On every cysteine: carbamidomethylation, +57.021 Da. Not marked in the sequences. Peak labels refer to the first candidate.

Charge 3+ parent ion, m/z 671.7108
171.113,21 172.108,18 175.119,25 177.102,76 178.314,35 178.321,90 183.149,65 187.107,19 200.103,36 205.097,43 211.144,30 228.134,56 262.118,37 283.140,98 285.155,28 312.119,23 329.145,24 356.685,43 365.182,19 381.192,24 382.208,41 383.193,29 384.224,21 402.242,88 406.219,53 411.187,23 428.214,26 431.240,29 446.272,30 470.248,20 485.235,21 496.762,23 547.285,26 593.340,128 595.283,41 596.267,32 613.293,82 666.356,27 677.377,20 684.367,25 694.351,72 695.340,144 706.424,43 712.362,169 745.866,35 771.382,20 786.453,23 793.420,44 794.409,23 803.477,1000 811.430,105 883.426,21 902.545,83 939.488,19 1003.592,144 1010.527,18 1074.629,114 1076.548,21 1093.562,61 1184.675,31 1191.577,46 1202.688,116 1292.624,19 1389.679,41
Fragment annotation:
175.119  y1
446.272  y4
593.340  y5
706.424  y6
803.477  y7
402.242  y7^2
902.545  y8
1003.592  y9
1074.629  y10
1202.688  y11
200.103  b2
329.145  b3
428.214  b4
485.235  b5
613.293  b6
712.362  b7
811.430  b8
939.488  b9
1010.527  b10
786.453  y7-NH3
1184.675  y11-H2O
312.119  b3-NH3
411.187  b4-NH3
595.283  b6-H2O
596.267  b6-NH3
694.351  b7-H2O
695.340  b7-NH3
793.420  b8-H2O
794.409  b8-NH3
1093.562  b11-H2O
172.108  a2
684.367  a7
183.149  PI-CO internal
211.144  PI internal
228.134  QV internal
285.155  VGQ internal
384.224  VGQV internal
Peptide: QAEVGQVVQATVPIFSLAR (99%)
Precursor mass error: +2.5 ppm
Cleavages seen: 15 of 18

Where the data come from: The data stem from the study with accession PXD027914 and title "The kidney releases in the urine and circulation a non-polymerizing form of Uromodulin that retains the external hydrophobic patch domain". Proteolytic enzyme: trypsin. Fragmentation: HCD.